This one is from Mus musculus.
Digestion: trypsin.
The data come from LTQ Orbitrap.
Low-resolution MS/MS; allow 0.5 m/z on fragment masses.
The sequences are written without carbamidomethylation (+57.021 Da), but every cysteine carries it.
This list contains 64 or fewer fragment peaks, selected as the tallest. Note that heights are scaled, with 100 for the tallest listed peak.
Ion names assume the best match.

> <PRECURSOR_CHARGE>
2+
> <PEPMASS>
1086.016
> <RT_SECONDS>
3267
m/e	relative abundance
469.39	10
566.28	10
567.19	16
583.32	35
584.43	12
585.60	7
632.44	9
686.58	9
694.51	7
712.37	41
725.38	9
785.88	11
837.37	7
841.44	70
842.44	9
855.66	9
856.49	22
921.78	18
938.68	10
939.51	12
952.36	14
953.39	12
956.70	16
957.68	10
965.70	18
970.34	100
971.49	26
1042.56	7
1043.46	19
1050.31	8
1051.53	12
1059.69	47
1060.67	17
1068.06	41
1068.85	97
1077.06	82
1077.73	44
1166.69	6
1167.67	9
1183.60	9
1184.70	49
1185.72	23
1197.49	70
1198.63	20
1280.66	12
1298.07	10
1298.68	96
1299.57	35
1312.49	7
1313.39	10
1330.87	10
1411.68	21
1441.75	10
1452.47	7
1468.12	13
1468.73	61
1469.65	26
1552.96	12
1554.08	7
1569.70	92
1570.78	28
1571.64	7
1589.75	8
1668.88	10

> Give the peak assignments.
y3 (469.39); y4 (583.32); y5 (712.37); y6 (841.44); y7 (970.34); y9 (1197.49); y10 (1298.68); y11 (1411.68); y12 (1468.73); y13 (1569.70); y14 (1668.88); y17^2 (965.70); b13 (1330.87); y4-NH3 (566.28); y5-H2O (694.51); y7-H2O (952.36); y10-H2O (1280.66); b9-NH3 (856.49); b12-H2O (1183.60); b12-NH3 (1184.70); b14-H2O (1441.75); precursor-H2O^2 (1077.06); y6 iso1 (842.44); y7 iso1 (971.49); b12-NH3 iso1 (1185.72); y9 iso1 (1198.63); y10 iso1 (1299.57); y12 iso1 (1469.65)

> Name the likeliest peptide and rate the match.
QLSSSVTGLTNIEEENCQR[Label:13C(6)] - secure, 99%

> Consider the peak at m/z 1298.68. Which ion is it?
The ion y10 gives the peak at m/z 1298.68; it corresponds to the last 10 residues (TNIEEENCQR), charge 1+.